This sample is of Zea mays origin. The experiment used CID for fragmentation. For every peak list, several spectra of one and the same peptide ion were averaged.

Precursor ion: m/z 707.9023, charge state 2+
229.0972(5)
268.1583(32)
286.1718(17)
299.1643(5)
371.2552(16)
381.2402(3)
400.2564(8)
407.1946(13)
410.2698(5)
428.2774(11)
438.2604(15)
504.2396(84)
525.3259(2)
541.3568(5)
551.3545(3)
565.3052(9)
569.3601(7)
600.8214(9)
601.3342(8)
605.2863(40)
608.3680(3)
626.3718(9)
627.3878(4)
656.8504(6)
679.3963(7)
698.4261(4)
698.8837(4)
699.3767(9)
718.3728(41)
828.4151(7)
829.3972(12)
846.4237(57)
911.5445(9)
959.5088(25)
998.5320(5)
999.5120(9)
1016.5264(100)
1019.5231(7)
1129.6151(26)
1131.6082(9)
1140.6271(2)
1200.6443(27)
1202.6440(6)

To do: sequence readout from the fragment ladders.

Precursor m/z 707.9023 at 2+ works out to 1413.790 Da neutral mass.

y-ion series, C-terminus onward, starting at 19.018 (water plus a proton):
y 407.1946: +388.1768 = a stretch that the mass alone does not identify
y 504.2396: +97.0450 = P
y 605.2863: +101.0467 = T
y 718.3728: +113.0865 = L/I
y 846.4237: +128.0509 = Q
y 959.5088: +113.0851 = L/I
y 1016.5264: +57.0176 = G
y 1129.6151: +113.0887 = L/I
y 1200.6443: +71.0292 = A
From the final y ion to the whole peptide (MH+): 214.15 = a stretch that the mass alone does not identify

The b-ion series, read from the N-terminus, with a start of 1.007 (one proton):
b 286.1718: +285.1645 = a gap that may be V + W (this step gives no order)
b 569.3601: +283.1883 = a stretch that the mass alone does not identify
b 911.5445: +342.1844 = a gap that may be R + W (this step gives no order)

Reading, N- to C-terminus: {214.15}ALGLQLTP{388.1768} (unresolved stretches are given as masses). Each L may be isoleucine.

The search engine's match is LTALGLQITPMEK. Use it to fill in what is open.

- LT: calculated 214.132, observed 214.15
- MEK: calculated 388.178, observed 388.1768
Calculated mass 1413.790 Da; observed 1413.790 Da.

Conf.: 99%
Annotated peaks: 229.0972 [int. PM]; 268.1583 [b3-H2O+]; 286.1718 [b3+]; 299.1643 [int. GLQ]; 381.2402 [b4-H2O+]; 407.1946 [y3+]; 438.2604 [b5-H2O+]; 504.2396 [y4+]; 541.3568 [a6+]; 551.3545 [b6-H2O+]; 565.3052 [y10++]; 569.3601 [b6+]; 600.8214 [y11++]; 605.2863 [y5+]; 679.3963 [b7-H2O+]; 698.8837 [precursor-H2O++]; 699.3767 [precursor-NH3++]; 718.3728 [y6+]; 828.4151 [y7-H2O+]; 829.3972 [y7-NH3+]; 846.4237 [y7+]; 911.5445 [b9+]; 959.5088 [y8+]; 998.5320 [y9-H2O+]; 999.5120 [y9-NH3+]; 1016.5264 [y9+]; 1129.6151 [y10+]; 1200.6443 [y11+]